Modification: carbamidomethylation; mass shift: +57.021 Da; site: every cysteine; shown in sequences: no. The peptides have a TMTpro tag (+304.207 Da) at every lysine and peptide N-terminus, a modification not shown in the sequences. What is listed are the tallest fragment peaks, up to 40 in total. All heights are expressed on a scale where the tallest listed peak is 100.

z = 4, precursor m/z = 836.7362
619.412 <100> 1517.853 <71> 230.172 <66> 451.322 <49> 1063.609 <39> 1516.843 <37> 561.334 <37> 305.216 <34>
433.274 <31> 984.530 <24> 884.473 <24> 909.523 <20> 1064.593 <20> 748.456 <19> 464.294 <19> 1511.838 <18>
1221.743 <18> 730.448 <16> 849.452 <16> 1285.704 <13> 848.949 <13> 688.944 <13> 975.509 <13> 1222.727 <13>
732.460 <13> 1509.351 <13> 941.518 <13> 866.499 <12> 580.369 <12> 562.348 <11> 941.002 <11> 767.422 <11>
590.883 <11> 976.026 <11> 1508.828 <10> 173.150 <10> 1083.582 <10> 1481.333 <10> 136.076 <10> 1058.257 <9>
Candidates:
- QQPYQMRPSLYALSPVKEPAK - 0.99
PTMs: only the fixed ones
Cleavages seen: 12 of 20
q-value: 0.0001
Protein: Synaptopodin (Synpo, Q8CC35)
Measured neutral mass: 3342.916 Da
Stretches of unproven order: P3-L10, P15-V16
Fragment assignments: 619.41 (y3), 451.32 (y1), 561.33 (b2), 305.22 (cleaved tag), 433.27 (b1), 984.53 (b14^2), 884.47 (b12^2), 748.46 (y4), 730.45 (y4-H2O), 849.45 (b11^2+i), 848.95 (b11^2), 688.94 (y7^2), 975.51 (b14-H2O^2), 732.46 (y8^2), 941.52 (b19^3), 941.00 (b13^2), 767.42 (b10^2), 590.88 (y5^2), 136.08 (imm. Y)

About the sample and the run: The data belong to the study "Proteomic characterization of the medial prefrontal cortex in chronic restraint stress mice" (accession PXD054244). Sample: Mus musculus. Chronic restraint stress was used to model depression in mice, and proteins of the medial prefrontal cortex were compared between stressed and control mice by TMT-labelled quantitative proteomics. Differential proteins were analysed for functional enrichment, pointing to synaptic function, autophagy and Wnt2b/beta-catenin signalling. The peptides come from proteins digested with trypsin. Acquisition was done on Orbitrap Fusion Lumos.